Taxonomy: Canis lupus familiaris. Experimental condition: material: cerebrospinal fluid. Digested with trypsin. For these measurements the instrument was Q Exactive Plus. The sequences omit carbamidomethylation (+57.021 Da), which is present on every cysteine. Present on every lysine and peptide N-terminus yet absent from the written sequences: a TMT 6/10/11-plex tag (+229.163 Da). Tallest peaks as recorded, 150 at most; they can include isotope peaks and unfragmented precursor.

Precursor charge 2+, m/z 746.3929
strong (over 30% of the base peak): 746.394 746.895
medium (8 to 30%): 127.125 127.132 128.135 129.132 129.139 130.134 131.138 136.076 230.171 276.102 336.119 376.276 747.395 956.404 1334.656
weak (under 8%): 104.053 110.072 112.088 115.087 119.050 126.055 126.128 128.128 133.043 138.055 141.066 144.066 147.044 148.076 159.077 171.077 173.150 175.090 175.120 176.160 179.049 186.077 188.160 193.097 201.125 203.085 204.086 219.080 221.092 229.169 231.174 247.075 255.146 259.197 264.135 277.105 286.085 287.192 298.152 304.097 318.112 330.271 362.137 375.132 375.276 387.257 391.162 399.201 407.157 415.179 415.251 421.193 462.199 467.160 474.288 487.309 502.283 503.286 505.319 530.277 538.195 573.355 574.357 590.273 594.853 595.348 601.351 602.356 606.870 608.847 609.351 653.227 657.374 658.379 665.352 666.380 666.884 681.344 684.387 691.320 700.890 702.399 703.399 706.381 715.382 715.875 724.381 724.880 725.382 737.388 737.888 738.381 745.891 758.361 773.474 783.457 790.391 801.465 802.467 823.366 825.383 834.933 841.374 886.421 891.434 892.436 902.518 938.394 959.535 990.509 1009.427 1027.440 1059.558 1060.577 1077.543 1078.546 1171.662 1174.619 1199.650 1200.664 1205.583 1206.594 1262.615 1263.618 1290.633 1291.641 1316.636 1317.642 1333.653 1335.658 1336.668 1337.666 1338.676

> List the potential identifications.
GQSVTVTGTRPC 99%

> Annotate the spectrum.
746.39 [precursor++], 746.90 [precursor++ M+1], 130.13 [reporter ion], 747.40 [precursor++ M+2], 128.14 [reporter ion], 129.13 [reporter ion], 131.14 [reporter ion], 129.14 [reporter ion], 276.10 [y2+], 230.17 [intact tag], 127.13 [reporter ion], 127.13 [reporter ion], 608.85 [b10++], 128.13 [reporter ion], 702.40 [b5+], 287.19 [b1+], 601.35 [b4+], 415.25 [b2+], 502.28 [b3+], 179.05 [y1+], 609.35 [b10++ M+1], 891.43 [y8+], 801.47 [b6+], 1077.54 [y10+], 126.13 [reporter ion], 737.89 [precursor-NH3++], 573.36 [a4+], 737.39 [precursor-H2O++], 112.09 [immonium R-NH3], 902.52 [b7+], 691.32 [y6+], 387.26 [a2+], 990.51 [y9+], 790.39 [y7+], 415.18 [y3-NH3+], 259.20 [a1+], 892.44 [y8+ M+1], 474.29 [a3+], 703.40 [b5+ M+1], 1078.55 [y10+ M+1], 277.11 [y2+ M+1], 1199.65 [b10-NH3+], 133.04 [immonium C(cam)], 802.47 [b6+ M+1], 959.54 [b8+], 231.17 [intact tag M+1], 1060.58 [b9+], 783.46 [b6-H2O+], 1200.66 [b10-NH3+ M+1], 657.37 [b11++], 590.27 [y5+], 574.36 [a4+ M+1], 684.39 [b5-H2O+], 503.29 [b3+ M+1], 1206.59 [y11+ M+1], 1205.58 [y11+], 602.36 [b4+ M+1], 773.47 [a6+]